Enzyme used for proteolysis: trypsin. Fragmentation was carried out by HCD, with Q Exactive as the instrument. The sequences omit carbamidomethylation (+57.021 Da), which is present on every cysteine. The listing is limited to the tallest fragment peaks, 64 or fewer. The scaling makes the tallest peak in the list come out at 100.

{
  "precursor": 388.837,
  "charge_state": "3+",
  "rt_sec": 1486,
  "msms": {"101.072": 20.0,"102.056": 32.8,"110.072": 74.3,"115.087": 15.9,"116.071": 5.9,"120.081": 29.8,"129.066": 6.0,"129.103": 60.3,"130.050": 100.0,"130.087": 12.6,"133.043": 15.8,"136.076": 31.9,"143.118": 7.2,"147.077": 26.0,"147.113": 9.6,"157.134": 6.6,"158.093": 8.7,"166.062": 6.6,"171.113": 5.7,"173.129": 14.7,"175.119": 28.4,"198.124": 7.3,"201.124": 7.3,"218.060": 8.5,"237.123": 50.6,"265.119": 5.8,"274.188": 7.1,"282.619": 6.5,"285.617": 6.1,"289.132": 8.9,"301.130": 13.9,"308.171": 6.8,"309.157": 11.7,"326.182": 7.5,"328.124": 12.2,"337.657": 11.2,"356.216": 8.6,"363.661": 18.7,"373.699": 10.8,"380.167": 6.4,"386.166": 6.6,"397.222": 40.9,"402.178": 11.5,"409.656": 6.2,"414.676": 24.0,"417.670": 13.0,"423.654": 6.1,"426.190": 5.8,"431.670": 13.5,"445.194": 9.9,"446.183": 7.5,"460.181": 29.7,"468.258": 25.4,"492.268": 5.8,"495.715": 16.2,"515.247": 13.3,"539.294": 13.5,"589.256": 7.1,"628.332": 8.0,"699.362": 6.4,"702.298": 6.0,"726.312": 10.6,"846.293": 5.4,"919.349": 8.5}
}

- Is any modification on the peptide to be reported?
  No, none to report.

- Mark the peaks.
  147.077	y1 +Q
265.119	b2 +TY
402.178	b3 +H
702.298	b5 +YH
431.670	b6++ +C
919.349	b7 +G
460.181	b7++
129.066	y1-H2O
130.050	y1-NH3
237.123	a2
101.072	Imm-Q
110.072	Imm-H
133.043	Imm-C(cam)
136.076	Imm-Y

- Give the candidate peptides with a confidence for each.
  TYHYHCGVQ
Reliability: near certain, 99%
Competing matches: none

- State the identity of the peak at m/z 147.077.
  The ion y1 accounts for m/z 147.077: the last residue (Q), charge 1+.

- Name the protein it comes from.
  PHD finger protein 6 (PHF6, Q8IWS0), residues 300 to 308.